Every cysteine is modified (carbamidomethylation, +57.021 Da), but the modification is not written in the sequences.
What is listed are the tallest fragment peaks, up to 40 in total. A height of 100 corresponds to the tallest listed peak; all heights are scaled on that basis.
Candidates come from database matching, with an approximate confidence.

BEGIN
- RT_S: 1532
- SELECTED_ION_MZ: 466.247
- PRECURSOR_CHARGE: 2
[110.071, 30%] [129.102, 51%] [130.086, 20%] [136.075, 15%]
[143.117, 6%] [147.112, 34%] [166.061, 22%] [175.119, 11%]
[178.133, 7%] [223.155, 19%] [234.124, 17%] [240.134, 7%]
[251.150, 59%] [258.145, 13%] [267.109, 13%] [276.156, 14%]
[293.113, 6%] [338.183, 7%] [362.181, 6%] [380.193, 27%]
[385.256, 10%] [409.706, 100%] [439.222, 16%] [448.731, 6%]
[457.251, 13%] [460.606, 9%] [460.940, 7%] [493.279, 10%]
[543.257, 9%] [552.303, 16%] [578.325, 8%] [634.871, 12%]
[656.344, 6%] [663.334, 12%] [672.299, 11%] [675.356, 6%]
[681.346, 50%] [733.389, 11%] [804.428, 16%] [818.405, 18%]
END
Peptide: LHELYEK, very strong, 99%
Formula: C43H66N10O13; Calculated monoisotopic mass: 930.4811 Da; Matched intensity: 74%; Cleavages seen: 6 of 6; Neutral mass: 930.479 Da; Residues whose order the peaks leave open: none
Annotation: 110.071 = H immonium, 129.102 = y1-H2O, 130.086 = y1-NH3, 136.075 = Y immonium, 147.112 = y1, 223.155 = a2, 251.150 = b2, 258.145 = y2-H2O, 267.109 = internal-HE, 276.156 = y2, 293.113 = internal-YE, 362.181 = b3-H2O, 380.193 = b3, 409.706 = y6++, 439.222 = y3, 493.279 = b4, 543.257 = internal-HELY, 552.303 = y4, 656.344 = b5, 663.334 = y5-H2O, 681.346 = y5, 818.405 = y6

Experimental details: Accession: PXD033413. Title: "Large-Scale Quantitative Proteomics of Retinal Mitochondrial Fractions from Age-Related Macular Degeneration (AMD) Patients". The sample was prepared from Homo sapiens. Recorded for this sample: material: retinal pigment epithelium, organelle-enriched fraction; clinical group: no AMD (Minnesota Grading System stage 1). Digestion protease: trypsin. Data were collected on Orbitrap Fusion Lumos.